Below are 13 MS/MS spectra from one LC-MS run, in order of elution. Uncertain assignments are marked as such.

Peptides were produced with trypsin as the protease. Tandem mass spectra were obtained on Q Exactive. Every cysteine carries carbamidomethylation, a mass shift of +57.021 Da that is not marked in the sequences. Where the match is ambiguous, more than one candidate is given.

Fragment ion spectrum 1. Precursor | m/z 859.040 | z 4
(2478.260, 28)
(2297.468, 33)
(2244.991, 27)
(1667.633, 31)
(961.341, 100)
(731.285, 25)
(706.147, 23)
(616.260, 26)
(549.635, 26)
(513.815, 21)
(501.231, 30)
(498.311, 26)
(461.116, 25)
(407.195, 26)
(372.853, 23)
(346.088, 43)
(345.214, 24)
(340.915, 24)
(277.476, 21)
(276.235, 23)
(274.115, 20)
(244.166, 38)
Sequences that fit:
1. KADDADDDDADDDDDDDDDSDDDDDDDKTPK via the M+1 peak - tentative, 60%
Observed mass: 3432.131 Da (M+1 peak)
Peaks accounted for: {"y2": 244.166, "y3": 345.214, "int(DDD)": 346.088, "int(DDDD)": 461.116, "b5": 501.231, "b6": 616.260, "b7": 731.285, "b9": 961.341}

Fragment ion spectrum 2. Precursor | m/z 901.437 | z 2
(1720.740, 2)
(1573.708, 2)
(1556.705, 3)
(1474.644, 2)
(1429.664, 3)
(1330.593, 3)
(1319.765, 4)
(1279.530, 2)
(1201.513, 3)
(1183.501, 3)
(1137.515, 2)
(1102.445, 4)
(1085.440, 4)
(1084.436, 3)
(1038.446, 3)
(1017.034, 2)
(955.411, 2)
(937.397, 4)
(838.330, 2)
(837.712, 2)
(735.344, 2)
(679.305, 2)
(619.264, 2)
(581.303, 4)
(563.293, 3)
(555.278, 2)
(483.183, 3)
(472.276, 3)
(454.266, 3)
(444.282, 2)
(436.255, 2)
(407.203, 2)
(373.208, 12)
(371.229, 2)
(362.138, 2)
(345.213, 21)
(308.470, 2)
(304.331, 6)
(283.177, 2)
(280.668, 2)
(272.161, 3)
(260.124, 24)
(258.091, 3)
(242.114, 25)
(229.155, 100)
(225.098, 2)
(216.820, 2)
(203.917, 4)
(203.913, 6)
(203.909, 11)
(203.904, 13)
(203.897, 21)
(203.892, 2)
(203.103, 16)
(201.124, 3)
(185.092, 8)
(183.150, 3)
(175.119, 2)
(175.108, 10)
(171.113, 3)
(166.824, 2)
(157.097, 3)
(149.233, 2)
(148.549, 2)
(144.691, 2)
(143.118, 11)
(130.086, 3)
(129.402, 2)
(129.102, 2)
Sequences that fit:
1. TTGIVM[+15.9949]DSGDGVSHTVPI - fair, 80%
2. TTGIVMDSGDGVSH[+15.9949]TVPI - speculative, 5%
Observed mass: 1800.859 Da
Peaks accounted for (top candidate): {"int(GV-CO)": 129.102, "int(GI-CO)": 143.118, "int(GV)": 157.097, "int(GI)": 171.113, "a2": 175.108, "b2-H2O": 185.092, "int(TV)": 201.124, "b2": 203.103, "int(SH)": 225.098, "y2": 229.155, "b3-H2O": 242.114, "b3": 260.124, "int(TGI)": 272.161, "a4": 345.213, "int(VM[+15.9949]D)": 362.138, "int(TGIV)": 371.229, "b4": 373.208, "a5": 444.282, "b5-H2O": 454.266, "b5": 472.276, "y13": 1330.593, "y14": 1429.664, "b15": 1474.644, "b16": 1573.708}

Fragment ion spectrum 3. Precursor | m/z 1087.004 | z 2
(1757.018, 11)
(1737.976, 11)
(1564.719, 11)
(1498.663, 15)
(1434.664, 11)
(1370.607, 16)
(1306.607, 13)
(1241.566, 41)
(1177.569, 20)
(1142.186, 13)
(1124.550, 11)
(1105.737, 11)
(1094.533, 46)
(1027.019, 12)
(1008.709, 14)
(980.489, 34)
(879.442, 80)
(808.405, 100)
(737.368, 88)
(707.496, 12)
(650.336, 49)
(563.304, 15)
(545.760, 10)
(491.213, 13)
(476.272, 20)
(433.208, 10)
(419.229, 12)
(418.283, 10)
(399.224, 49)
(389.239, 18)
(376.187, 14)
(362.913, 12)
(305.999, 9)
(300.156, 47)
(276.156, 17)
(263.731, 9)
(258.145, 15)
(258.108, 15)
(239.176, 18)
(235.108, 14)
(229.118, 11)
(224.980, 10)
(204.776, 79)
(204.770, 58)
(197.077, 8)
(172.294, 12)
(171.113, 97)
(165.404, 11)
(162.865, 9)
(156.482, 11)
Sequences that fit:
1. VALDFEQEM[+15.9949]NTAASSSSLEK - firm, 99%
Theoretical neutral mass: 2171.9892 Da
Matched intensity: 66%
Observed mass: 2171.993 Da
Peaks accounted for: {"b2": 171.113, "int(LD)": 229.118, "int(EQ)": 258.108, "y2-H2O": 258.145, "y2": 276.156, "int(ALD)": 300.156, "int(LDF)": 376.187, "y3": 389.239, "b4": 399.224, "y4": 476.272, "y5": 563.304, "y6": 650.336, "y7": 737.368, "y8": 808.405, "y9": 879.442, "y10": 980.489, "y11": 1094.533, "y12-CH4SO": 1177.569, "y12": 1241.566, "y13-CH4SO": 1306.607, "y13": 1370.607, "y14-CH4SO": 1434.664, "y14": 1498.663}

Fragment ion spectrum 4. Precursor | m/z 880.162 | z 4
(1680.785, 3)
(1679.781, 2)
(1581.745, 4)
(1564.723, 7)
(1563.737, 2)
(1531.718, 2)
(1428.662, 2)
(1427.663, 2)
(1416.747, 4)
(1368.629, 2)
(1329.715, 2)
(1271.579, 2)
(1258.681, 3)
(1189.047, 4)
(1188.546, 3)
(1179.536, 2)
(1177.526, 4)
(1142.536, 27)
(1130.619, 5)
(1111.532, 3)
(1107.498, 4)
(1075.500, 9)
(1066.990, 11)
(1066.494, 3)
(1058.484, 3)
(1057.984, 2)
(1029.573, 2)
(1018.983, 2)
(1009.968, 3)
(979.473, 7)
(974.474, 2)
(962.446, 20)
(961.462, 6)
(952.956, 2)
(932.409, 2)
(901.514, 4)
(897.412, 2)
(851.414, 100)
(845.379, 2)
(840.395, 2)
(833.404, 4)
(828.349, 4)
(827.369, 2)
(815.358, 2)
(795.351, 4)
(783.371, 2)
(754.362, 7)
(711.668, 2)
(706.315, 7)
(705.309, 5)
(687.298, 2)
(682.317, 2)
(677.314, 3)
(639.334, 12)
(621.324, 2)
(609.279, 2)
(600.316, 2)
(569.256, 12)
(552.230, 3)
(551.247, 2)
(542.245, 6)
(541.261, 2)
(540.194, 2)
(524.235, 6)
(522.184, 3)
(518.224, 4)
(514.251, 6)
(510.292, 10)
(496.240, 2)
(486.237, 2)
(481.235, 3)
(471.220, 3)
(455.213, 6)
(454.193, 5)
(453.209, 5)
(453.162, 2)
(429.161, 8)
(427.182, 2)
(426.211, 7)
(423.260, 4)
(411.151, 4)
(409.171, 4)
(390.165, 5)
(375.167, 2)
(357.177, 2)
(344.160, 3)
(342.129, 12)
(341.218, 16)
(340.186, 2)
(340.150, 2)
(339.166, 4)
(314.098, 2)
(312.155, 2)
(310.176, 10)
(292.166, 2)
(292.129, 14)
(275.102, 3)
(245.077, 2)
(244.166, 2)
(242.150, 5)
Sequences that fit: not identified
Observed mass: 3516.619 Da

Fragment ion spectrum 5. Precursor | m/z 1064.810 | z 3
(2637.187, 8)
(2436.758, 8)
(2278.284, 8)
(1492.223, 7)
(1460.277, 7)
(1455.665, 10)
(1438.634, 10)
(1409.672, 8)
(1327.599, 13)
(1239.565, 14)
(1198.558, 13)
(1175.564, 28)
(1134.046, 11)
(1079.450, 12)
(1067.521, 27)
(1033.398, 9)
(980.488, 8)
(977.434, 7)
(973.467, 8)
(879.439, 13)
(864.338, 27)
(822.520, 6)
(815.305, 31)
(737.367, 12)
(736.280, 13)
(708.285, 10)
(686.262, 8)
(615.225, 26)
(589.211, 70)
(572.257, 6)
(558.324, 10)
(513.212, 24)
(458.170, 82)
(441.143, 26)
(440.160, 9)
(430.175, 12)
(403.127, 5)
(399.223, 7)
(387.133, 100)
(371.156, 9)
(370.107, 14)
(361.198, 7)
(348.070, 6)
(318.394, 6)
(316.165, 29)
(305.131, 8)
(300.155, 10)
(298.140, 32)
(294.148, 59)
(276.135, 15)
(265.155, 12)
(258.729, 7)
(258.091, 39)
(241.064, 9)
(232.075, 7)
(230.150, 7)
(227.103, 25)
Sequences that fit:
1. CPEAMFQPSFLGMEASGIHETTYNSIM[+15.9949]K - good, 90%
Theoretical neutral mass: 3191.4072 Da
Matched intensity: 55%
Observed mass: 3191.408 Da
Peaks accounted for: {"int(PE)": 227.103, "y2-CH4SO": 230.150, "b2": 258.091, "int(FQ)": 276.135, "y2": 294.148, "int(PEA)": 298.140, "b3": 387.133, "a4": 430.175, "b4-H2O": 440.160, "b4": 458.170, "b5": 589.211, "a6": 708.285, "b6": 736.280, "b7": 864.338, "y8": 973.467, "y10-CH4SO": 1175.564, "y10": 1239.565, "y12": 1409.672}

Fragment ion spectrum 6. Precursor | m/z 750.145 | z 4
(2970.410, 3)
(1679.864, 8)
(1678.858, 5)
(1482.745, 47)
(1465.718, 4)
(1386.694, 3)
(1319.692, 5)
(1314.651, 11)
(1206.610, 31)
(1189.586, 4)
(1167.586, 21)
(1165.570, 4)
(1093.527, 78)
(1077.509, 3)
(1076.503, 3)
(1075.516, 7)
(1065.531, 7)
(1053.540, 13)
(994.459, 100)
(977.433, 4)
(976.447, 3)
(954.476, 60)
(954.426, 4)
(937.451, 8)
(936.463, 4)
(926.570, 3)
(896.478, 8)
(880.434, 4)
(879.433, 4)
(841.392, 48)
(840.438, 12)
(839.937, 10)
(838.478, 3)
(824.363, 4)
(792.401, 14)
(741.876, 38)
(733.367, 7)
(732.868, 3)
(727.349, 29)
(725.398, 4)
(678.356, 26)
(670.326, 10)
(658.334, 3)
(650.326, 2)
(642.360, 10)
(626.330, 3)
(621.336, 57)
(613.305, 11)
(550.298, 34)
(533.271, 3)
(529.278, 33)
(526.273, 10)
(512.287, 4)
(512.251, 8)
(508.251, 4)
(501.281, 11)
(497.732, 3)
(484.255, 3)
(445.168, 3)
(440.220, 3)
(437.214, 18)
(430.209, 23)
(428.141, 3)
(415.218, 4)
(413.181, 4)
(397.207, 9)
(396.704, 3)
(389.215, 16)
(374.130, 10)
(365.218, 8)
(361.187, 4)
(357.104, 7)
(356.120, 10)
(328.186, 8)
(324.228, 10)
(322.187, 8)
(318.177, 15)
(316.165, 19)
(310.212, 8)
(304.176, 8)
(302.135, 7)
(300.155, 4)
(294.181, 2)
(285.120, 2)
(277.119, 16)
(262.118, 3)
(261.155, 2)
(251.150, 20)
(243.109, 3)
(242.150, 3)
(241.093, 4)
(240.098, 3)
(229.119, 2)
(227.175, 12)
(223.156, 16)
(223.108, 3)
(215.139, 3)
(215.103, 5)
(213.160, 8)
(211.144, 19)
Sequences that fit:
1. HIADLAGNSN[+0.9840]VILPVPAFNVINGGSHAGNK - good, 90%
Theoretical neutral mass: 2996.5468 Da
Matched intensity: 89%
Observed mass: 2996.551 Da
Peaks accounted for: {"int(LP)": 211.144, "int(VI)": 213.160, "int(N[+0.9840]V)": 215.103, "a2": 223.156, "int(IL)": 227.175, "int(DL)": 229.119, "int(LAG)": 242.150, "int(AGN)": 243.109, "b2": 251.150, "y2": 261.155, "int(FN)": 262.118, "int(PVP)": 294.181, "int(IAD)": 300.155, "int(SN[+0.9840]V)": 302.135, "b3-H2O": 304.176, "int(LPV)": 310.212, "int(PAF)": 316.165, "y3": 318.177, "b3": 322.187, "int(ILP)": 324.228, "int(N[+0.9840]VI)": 328.186, "int(FNV)": 361.187, "int(PVPA)": 365.218, "int(GNSN[+0.9840])": 374.130, "y4": 389.215, "b8^2": 396.704, "int(SN[+0.9840]VI)": 415.218, "int(PAFN)": 430.209, "b4": 437.214, "b9^2": 440.220, "b10^2": 497.732, "int(PVPAF)": 512.287, "y5": 526.273, "int(PAFNV)": 529.278, "b5": 550.298, "y6": 613.305, "b6": 621.336, "int(PVPAFN)": 626.330, "int(PAFNVI)": 642.360, "y7": 670.326, "b7": 678.356, "y8": 727.349, "y15-H2O^2": 732.868, "y15-NH3^2": 733.367, "y15^2": 741.876, "b8": 792.401, "y9-NH3": 824.363, "y17^2": 839.937, "y17^2 isotope": 840.438, "y9": 841.392, "b9": 879.433, "y18^2": 896.478, "y10-H2O": 936.463, "y10-NH3": 937.451, "y10": 954.476, "b10-H2O": 976.447, "b10-NH3": 977.433, "b10": 994.459, "y11": 1053.540, "a11": 1065.531, "b11-H2O": 1075.516, "b11-NH3": 1076.503, "b11-NH3 isotope": 1077.509, "b11": 1093.527, "y12": 1167.586, "b12-NH3": 1189.586, "b12": 1206.610, "y13": 1314.651, "b13": 1319.692, "y15-NH3": 1465.718, "y15": 1482.745, "y17": 1678.858, "y17 isotope": 1679.864}

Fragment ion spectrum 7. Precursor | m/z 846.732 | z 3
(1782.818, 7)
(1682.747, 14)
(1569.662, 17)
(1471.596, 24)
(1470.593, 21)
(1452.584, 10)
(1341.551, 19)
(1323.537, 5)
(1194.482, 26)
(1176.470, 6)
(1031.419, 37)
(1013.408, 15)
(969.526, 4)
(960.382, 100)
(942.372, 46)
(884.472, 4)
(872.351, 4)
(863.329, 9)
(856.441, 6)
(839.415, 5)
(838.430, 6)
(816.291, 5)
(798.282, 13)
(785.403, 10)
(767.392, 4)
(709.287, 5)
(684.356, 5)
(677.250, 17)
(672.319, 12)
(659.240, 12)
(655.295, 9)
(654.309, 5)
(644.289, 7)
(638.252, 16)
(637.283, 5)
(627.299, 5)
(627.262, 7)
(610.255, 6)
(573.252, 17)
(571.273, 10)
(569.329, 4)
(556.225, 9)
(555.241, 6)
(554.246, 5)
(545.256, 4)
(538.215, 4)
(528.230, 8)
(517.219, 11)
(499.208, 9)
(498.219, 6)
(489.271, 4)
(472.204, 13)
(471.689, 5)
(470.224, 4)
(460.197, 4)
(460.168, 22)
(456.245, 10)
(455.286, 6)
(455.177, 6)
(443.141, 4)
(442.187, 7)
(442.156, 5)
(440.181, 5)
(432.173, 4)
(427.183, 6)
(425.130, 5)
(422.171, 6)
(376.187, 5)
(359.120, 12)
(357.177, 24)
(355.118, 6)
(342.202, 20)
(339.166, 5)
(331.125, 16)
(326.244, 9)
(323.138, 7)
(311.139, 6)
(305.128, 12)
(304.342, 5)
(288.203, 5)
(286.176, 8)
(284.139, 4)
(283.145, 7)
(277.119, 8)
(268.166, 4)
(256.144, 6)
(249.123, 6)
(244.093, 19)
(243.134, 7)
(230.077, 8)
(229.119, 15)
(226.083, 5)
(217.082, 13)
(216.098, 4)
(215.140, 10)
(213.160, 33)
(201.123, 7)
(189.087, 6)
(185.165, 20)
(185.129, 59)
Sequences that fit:
1. AITDNELVLVEFYAPWCGH[+15.9949]CK - fair, 65%
Observed mass: 2537.174 Da
Peaks accounted for: {"b2": 185.129, "b3-H2O": 268.166, "b3": 286.176, "int(LVL)": 326.244, "int(TDN)": 331.125, "int(NEL-H2O)": 339.166, "int(ELV)": 342.202, "int(NEL)": 357.177, "int(DNE)": 359.120, "int(VEF)": 376.187, "int(EFY-H2O)": 422.171, "y6^2": 432.173, "int(EFY)": 440.181, "y3-H2O": 442.187, "int(ELVL)": 455.286, "int(NELV)": 456.245, "int(TDNE)": 460.168, "y3": 460.197, "int(DNEL)": 472.204, "int(LVEF)": 489.271, "b5-NH3": 498.219, "y4-H2O": 499.208, "y4": 517.219, "b6-NH3": 627.262, "b6": 644.289, "y5": 677.250, "b8-H2O": 838.430, "b8-NH3": 839.415, "b8": 856.441, "y6": 863.329, "y7": 960.382, "b9": 969.526, "y8": 1031.419, "y9": 1194.482, "y10": 1341.551, "y11-H2O": 1452.584, "y11": 1470.593, "y11 isotope": 1471.596, "y12": 1569.662, "y13": 1682.747}

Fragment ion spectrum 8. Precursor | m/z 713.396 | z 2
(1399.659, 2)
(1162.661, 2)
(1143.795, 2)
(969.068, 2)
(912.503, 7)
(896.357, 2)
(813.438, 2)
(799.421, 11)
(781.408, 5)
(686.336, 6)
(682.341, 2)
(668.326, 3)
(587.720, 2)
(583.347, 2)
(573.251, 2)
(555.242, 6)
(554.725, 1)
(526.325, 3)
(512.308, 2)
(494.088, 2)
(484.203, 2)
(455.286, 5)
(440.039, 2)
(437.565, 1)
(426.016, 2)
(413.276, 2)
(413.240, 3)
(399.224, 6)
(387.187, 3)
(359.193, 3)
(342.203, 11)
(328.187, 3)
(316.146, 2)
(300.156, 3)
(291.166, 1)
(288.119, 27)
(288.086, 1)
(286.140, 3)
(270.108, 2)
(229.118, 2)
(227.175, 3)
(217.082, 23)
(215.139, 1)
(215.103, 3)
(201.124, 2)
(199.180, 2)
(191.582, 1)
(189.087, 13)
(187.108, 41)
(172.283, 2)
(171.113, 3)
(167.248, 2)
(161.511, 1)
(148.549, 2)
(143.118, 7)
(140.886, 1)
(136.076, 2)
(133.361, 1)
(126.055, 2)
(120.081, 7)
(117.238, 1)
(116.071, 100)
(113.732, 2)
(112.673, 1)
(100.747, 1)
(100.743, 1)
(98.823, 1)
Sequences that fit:
1. SEAVADLLLLDVAP - firm, 99%
Theoretical neutral mass: 1424.7763 Da
Matched intensity: 82%
Observed mass: 1424.777 Da
Peaks accounted for: {"y1": 116.071, "int(AV-CO)": 143.118, "int(AV)": 171.113, "y2": 187.108, "a2": 189.087, "int(LL-CO)": 199.180, "int(DL-CO)": 201.124, "int(DV)": 215.103, "b2": 217.082, "int(LL)": 227.175, "int(DL)": 229.118, "b3-H2O": 270.108, "int(VAD)": 286.140, "b3": 288.119, "int(EAV)": 300.156, "int(LDV)": 328.187, "int(DLL)": 342.203, "a4": 359.193, "b4": 387.187, "int(VADL)": 399.224, "int(ADLL)": 413.240, "int(DLLL)": 455.286, "b6-H2O": 555.242, "b6": 573.251, "b7-H2O": 668.326, "b7": 686.336, "b8-H2O": 781.408, "b8": 799.421, "b9": 912.503}

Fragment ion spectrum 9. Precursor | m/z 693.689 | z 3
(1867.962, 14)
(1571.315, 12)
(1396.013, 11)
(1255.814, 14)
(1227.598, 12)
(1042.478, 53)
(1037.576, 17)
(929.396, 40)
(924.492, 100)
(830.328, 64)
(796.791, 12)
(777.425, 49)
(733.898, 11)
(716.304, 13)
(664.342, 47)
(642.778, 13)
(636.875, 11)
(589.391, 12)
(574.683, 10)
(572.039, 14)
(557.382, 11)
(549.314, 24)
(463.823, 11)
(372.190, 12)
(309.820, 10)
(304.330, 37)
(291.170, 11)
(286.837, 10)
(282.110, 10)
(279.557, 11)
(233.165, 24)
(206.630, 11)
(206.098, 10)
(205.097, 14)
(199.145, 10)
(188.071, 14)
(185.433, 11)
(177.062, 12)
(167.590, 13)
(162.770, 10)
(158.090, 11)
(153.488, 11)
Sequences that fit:
1. RDEEGQDVLLFIDNIFR - good, 90%
Theoretical neutral mass: 2078.0433 Da
Matched intensity: 49%
Observed mass: 2078.045 Da
Peaks accounted for: {"y1-NH3": 158.090, "y4": 549.314, "y5": 664.342, "y6": 777.425, "b7": 830.328, "y7": 924.492, "b8": 929.396, "y8": 1037.576, "b9": 1042.478}

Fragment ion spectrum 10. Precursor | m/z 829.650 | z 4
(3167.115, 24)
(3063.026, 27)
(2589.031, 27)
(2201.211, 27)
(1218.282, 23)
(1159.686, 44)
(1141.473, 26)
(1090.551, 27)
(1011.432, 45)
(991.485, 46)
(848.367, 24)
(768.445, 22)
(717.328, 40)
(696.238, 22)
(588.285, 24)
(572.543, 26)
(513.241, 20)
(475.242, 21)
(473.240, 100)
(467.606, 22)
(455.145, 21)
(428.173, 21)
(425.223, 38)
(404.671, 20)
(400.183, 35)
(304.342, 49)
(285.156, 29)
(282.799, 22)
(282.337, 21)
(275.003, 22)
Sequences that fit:
1. ASLEHPEVQVVAVN[+0.9840]DPFIDLEYMEYMFK via the M+1 peak - tentative, 55%
2. ASLEHPEVQVVAVNDPFIDLEYMEYMFK via the M+2 peak - speculative, 35%
Observed mass: 3314.571 Da (M+1 peak)
Peaks accounted for (top candidate): {"y3": 425.223, "int(DPFI)": 473.240, "y4": 588.285, "y5": 717.328, "y6": 848.367, "b9": 991.485, "y7": 1011.432, "b10": 1090.551}

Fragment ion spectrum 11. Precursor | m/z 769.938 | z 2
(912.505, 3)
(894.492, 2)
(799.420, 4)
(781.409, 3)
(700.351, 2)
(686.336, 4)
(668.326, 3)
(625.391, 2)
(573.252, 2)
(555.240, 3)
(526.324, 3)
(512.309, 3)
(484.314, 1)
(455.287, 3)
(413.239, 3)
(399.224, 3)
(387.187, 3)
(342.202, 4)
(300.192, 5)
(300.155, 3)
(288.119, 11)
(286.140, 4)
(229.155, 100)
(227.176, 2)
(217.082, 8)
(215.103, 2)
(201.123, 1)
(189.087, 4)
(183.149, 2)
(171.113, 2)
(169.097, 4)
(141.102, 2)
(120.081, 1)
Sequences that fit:
1. SEAVADLLLLDVAPL - firm, 99%
Theoretical neutral mass: 1537.8603 Da
Matched intensity: 93%
Observed mass: 1537.861 Da
Peaks accounted for: {"int(AP-CO)": 141.102, "int(AP)": 169.097, "int(AV)": 171.113, "a2": 189.087, "int(DV)": 215.103, "b2": 217.082, "int(LL)": 227.176, "y2": 229.155, "int(VAD)": 286.140, "b3": 288.119, "int(EAV)": 300.155, "y3": 300.192, "int(DLL)": 342.202, "b4": 387.187, "int(VADL)": 399.224, "int(ADLL)": 413.239, "int(DLLL)": 455.287, "b6-H2O": 555.240, "b6": 573.252, "b7-H2O": 668.326, "b7": 686.336, "b8-H2O": 781.409, "b8": 799.420, "b9-H2O": 894.492, "b9": 912.505}

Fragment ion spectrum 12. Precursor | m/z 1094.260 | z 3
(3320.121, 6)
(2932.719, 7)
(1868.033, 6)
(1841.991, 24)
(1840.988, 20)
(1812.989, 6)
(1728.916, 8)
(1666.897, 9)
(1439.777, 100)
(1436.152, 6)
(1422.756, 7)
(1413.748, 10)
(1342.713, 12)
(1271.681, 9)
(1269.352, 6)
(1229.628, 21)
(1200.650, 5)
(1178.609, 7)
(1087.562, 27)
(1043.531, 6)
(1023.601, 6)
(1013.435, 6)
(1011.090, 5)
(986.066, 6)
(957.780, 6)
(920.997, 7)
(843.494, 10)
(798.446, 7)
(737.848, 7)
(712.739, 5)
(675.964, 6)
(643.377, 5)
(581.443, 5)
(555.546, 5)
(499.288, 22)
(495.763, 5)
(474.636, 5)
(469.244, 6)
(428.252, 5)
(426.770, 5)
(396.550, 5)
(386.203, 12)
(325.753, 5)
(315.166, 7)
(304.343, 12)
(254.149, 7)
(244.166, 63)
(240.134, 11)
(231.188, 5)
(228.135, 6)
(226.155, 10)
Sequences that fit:
1. LREGTQLMNSVLASLNLPAAIEDLSGQTIPK via the M+1 peak - good, 90%
Theoretical neutral mass: 3278.7544 Da
Matched intensity: 69%
Observed mass: 3279.758 Da (M+1 peak)
Peaks accounted for: {"y2-H2O": 226.155, "int(LN)": 228.135, "int(PAA)": 240.134, "y2": 244.166, "int(SLN)": 315.166, "int(ASLN)": 386.203, "int(SLNL)": 428.252, "y6": 643.377, "b7": 798.446, "y8": 843.494, "b17^2": 920.997, "b9": 1043.531, "y10": 1087.562, "y11": 1200.650, "b11": 1229.628, "y12": 1271.681, "b12": 1342.713, "b13": 1413.748, "y14-NH3": 1422.756, "y14": 1439.777, "y16": 1666.897, "a17": 1812.989, "b17": 1840.988, "b17 isotope": 1841.991}

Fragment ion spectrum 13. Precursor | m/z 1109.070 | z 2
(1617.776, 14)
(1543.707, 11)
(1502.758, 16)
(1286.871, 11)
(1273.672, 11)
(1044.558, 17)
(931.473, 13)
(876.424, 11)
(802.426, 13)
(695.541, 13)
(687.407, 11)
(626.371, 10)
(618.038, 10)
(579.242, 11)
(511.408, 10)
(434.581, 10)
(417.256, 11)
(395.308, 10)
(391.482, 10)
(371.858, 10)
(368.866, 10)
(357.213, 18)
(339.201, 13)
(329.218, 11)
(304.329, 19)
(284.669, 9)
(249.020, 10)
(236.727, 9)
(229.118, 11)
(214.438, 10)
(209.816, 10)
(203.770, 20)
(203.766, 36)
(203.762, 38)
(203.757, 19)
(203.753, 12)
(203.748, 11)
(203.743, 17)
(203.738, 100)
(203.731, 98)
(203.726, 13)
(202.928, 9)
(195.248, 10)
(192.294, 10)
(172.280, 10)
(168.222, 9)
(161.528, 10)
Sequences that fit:
1. LSVGLEDTEDLIEDLDQALK via the M+1 peak - good, 90%
Theoretical neutral mass: 2215.1107 Da
Matched intensity: 16%
Observed mass: 2216.125 Da (M+1 peak)
Peaks accounted for: {"a4": 329.218, "b4-H2O": 339.201, "b4": 357.213, "y6": 687.407, "y7": 802.426, "y8": 931.473, "y9": 1044.558, "y13": 1502.758, "y14": 1617.776}